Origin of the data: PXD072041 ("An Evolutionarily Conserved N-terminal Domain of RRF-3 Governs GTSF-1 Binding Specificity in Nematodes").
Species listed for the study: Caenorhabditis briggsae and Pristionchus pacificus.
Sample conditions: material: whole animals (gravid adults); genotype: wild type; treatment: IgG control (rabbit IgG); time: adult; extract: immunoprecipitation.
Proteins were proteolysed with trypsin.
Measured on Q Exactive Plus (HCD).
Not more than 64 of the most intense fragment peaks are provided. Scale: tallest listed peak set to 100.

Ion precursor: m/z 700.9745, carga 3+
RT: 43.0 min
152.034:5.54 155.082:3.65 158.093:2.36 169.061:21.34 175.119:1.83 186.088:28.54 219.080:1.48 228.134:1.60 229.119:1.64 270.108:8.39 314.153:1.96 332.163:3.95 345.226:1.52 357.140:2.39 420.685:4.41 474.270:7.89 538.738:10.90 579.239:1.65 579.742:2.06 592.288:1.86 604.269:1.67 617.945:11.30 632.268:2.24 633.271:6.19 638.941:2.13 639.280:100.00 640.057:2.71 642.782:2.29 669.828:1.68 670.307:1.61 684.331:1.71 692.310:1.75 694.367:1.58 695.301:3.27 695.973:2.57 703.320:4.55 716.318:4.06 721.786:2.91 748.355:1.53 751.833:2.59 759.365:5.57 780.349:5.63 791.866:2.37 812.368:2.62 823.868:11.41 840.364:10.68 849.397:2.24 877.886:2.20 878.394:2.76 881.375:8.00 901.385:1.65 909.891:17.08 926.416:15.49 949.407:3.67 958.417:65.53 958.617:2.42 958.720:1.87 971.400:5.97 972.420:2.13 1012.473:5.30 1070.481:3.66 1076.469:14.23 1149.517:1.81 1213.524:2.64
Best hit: GQPGDSGAFAHP(ox)GM(ox)P(ox)GDEGLR
Probability: 0.75
Close rivals: -
Neutral mass: 2099.902 Da
Annotated peaks: 639.28 y19+++, 958.42 y19++, 186.09 b2, 169.06 b2-NH3, 909.89 y18++, 926.42 y19-CH4SO++, 1076.47 y10, 823.87 y16++, 538.74 y10++, 270.11 PGD internal, 881.38 y17++, 474.27 y4, 780.35 y15++, 759.37 y7, 1012.47 y10-CH4SO, 716.32 y13++, 949.41 y19-H2O++, 155.08 PG internal, 695.30 p-NH3+++, 878.39 y18-CH4SO++ iso1, 1213.52 y11, 751.83 y14++, 357.14 PGDS internal, 791.87 y16-CH4SO++, 158.09 a2, 642.78 y12++, 877.89 y18-CH4SO++, 175.12 y1, 901.39 y18-NH3++, 748.36 y15-CH4SO++, 345.23 y3